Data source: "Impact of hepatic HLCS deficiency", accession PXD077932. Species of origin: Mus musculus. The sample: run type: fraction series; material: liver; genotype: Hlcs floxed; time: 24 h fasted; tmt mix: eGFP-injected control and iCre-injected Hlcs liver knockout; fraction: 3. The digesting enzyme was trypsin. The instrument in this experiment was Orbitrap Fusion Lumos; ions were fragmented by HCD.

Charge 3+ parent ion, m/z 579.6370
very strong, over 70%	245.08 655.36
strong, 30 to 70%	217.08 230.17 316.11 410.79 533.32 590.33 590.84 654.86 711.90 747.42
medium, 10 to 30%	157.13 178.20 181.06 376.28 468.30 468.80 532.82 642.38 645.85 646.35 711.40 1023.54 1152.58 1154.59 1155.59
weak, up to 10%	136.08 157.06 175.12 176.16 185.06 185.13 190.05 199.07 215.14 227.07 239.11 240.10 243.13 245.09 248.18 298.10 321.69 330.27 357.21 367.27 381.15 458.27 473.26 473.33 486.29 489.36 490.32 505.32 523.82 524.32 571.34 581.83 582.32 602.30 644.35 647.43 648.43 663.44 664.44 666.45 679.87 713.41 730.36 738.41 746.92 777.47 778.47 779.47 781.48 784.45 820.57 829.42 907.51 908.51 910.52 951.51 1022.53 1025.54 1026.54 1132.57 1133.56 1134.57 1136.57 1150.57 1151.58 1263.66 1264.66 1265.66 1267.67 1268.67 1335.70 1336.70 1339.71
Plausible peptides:
- DEALEDEDSK[+229.1629]K[+229.1629] (confident, 99%)
Molecular formula: C67[13C]8H123N15[15N]2O29 | Monoisotopic mass: 1735.8882 Da | Error: +0.6 ppm | Intensity explained: 40% | Backbone bonds with an ion: 9 of 10 | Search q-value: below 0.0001 | Source protein: Eukaryotic translation initiation factor 2 subunit 2 (Eif2s2, Q99L45) | Location: 143-153 | Observed mass: 1735.889 Da | Order not shown by the fragments: D1-E2
Fragment ions: 376.28 (y1 +K[+229.1629]), 367.27 (y2++ +K[+229.1629]), 820.57 (y3 +S), 410.79 (y3++), 468.30 (y4++ +D), 532.82 (y5++ +E), 590.33 (y6++ +D), 654.86 (y7++ +E), 711.40 (y8++ +L), 746.92 (y9++ +A), 245.08 (b2 +DE), 316.11 (b3 +A), 523.82 (y5-H2O++), 645.85 (y7-H2O++), 227.07 (b2-H2O), 298.10 (b3-H2O), 217.08 (a2), 230.17 (whole tag), 468.80 (y4++ 13C)